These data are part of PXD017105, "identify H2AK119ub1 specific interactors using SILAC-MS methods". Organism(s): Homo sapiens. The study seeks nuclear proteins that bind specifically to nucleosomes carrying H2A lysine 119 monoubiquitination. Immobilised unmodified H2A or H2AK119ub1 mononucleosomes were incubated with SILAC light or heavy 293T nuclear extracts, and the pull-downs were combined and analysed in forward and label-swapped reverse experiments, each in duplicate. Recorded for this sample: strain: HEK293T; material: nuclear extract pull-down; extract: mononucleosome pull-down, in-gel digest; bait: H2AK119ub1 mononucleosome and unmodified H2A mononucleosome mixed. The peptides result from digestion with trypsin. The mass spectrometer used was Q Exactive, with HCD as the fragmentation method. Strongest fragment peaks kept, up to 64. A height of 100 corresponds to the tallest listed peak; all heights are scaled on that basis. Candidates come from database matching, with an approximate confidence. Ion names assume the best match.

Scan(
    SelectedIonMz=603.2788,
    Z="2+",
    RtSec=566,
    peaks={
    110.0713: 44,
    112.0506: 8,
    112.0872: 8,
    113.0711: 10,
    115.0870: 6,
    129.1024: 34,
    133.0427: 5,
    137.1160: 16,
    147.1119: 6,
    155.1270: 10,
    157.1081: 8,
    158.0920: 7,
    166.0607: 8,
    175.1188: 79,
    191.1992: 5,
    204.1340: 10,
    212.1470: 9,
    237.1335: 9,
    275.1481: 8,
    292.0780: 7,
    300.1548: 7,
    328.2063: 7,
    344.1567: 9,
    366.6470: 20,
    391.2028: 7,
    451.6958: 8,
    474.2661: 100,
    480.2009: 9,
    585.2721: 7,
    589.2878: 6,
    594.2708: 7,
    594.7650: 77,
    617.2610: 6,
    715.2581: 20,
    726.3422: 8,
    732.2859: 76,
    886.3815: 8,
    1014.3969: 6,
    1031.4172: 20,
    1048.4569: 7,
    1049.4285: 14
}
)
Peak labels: 474.2661 [y_4], 175.1188 [y_1], 594.7650 [prec-NH3²⁺], 732.2859 [b_5], 110.0713 [immonium H], 715.2581 [b_5-NH3], 1031.4172 [b_8], 366.6470 [b_5²⁺], 1049.4285 [y_8], 480.2009 [b_3], 344.1567 [y_3-NH3], 157.1081 [y_1-H2O], 726.3422 [y_6], 451.6958 [b_7²⁺], 112.0872 [immonium R-NH3], 886.3815 [y_7], 594.2708 [prec-H2O²⁺], 158.0920 [y_1-NH3], 300.1548 [int(LGE)], 617.2610 [b_4], 589.2878 [y_5], 1014.3969 [b_8-NH3], 133.0427 [immonium C(cam)]
Putative IDs: {"RYC(cam)HDLGER": "99%"}
Modified residues: carbamidomethylation on C3; Error: +1.9 ppm; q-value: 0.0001; Protein match: Myb-binding protein 1A (MYBBP1A, Q9BQG0); Residues: 888-896; Taxon: Homo sapiens; Neutral mass: 1204.543 Da; Residues whose order the peaks leave open: L6-G7